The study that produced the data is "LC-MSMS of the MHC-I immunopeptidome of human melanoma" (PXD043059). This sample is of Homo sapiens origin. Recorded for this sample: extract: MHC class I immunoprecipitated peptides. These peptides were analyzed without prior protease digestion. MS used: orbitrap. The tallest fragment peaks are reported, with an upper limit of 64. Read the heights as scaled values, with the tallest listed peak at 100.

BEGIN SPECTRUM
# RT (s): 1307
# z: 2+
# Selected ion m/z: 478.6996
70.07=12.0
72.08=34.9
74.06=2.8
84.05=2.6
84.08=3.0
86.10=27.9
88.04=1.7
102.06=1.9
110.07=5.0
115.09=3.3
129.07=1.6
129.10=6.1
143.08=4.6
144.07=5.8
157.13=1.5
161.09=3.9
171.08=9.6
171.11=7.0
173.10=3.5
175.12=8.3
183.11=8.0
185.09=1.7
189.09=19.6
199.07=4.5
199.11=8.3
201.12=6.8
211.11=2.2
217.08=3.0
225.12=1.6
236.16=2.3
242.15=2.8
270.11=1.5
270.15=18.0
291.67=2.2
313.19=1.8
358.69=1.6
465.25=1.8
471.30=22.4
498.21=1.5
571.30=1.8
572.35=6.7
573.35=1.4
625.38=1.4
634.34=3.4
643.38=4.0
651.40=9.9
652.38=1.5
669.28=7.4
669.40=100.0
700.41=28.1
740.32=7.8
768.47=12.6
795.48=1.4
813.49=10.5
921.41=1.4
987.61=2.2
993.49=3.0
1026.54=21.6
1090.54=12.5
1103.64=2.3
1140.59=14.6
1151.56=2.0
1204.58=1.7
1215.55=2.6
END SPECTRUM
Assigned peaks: [(175.12, "y1 +R"), (498.21, "y4 +GYC"), (669.28, "y6 +GN"), (740.32, "y7 +A"), (217.08, "b2 +DT"), (199.07, "b2-H2O"), (270.11, "b3-H2O"), (88.04, "a1"), (189.09, "a2"), (74.06, "T immonium")]
First choice: DTAGNGYCR
Confidence: high, 90%
PTMs: none
Error: +3.0 ppm
Explained intensity: 11%
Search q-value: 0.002
Precursor neutral mass: 955.385 Da